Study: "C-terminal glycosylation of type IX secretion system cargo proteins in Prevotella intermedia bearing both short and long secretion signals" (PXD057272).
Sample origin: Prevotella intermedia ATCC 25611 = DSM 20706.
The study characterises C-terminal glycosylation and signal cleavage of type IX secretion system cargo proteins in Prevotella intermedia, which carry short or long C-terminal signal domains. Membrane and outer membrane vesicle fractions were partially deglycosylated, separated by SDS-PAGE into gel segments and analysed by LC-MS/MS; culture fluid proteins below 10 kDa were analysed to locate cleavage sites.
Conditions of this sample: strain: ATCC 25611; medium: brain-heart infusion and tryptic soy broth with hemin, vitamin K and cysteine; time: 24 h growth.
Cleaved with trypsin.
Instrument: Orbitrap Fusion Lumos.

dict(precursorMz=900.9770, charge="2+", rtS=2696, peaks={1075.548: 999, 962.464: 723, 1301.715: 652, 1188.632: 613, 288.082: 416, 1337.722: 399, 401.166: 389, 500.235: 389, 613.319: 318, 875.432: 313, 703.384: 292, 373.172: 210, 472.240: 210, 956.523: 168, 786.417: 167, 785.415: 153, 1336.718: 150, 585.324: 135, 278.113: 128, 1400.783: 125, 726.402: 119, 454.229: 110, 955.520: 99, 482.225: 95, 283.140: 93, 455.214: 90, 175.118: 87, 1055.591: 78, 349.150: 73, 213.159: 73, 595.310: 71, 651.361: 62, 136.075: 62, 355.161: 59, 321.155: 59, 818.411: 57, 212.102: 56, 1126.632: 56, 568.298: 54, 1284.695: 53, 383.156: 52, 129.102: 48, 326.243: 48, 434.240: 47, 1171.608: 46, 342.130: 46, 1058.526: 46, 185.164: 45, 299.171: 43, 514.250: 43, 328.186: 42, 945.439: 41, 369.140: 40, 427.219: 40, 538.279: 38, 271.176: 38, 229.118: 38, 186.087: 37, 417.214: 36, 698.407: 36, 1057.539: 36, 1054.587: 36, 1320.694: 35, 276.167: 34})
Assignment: N[+0.9840]GDLVLILSGDNANKTR (near certain, 98%)
Formula: C75H129N23O28; Monoisotopic mass: 1799.9377 Da; Precursor error: +0.9 ppm; Intensity explained: 73%; Backbone bonds with an ion: 11 of 16; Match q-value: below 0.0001; Species: Prevotella intermedia; Measured neutral mass: 1799.939 Da
Interpreted peaks: 1075.548 = y10 | 962.464 = y9 | 1301.715 = y12 | 1188.632 = y11 | 288.082 = b3 | 401.166 = b4 | 500.235 = b5 | 613.319 = b6 | 875.432 = y8 | 703.384 = y6 | 373.172 = a4 | 472.240 = a5 | 585.324 = a6 | 1400.783 = y13 | 726.402 = b7 | 482.225 = b5-H2O | 175.118 = y1 | 213.159 = internal-LV | 595.310 = b6-H2O | 651.361 = y12(2+) | 818.411 = y7 | 1284.695 = y12-NH3 | 383.156 = b4-H2O | 326.243 = internal-LVL | 1171.608 = y11-NH3 | 1058.526 = y10-NH3 | 185.164 = internal-LV-CO | 328.186 = internal-DLV | 945.439 = y9-NH3 | 538.279 = y10(2+) | 229.118 = internal-DL | 186.087 = internal-NA | 698.407 = a7 | 1057.539 = y10-H2O | 276.167 = y2